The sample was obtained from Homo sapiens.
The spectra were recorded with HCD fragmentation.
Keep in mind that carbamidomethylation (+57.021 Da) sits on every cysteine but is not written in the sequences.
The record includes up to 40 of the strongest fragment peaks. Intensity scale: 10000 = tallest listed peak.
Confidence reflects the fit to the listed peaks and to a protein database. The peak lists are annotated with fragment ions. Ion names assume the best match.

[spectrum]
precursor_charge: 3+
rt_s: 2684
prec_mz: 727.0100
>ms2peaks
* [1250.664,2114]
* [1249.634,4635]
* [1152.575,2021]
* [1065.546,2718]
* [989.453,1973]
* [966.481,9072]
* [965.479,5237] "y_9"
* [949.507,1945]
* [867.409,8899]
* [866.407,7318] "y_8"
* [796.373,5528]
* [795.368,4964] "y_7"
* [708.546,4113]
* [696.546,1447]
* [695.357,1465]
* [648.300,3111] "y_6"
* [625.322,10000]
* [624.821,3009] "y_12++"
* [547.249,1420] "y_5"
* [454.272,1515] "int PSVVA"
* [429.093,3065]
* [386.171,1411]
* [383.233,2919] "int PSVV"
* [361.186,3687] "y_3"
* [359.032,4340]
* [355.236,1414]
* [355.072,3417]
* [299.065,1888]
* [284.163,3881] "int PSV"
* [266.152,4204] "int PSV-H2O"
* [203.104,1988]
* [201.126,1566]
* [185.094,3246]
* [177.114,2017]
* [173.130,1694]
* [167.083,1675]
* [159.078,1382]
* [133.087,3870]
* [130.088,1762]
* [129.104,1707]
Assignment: EN[+0.9840]AEGARTTPSVVAFTADGER
Certainty: fair, 75%
Other contenders: ENAEGARTTPSVVAFTADGER as its M+1 isotope (speculative, 10%)
The extra dalton could be deamidation or an isotope peak.
From protein: Stress-70 protein, mitochondrial (HSPA9, P38646); Location: 79-99; Taxon: Homo sapiens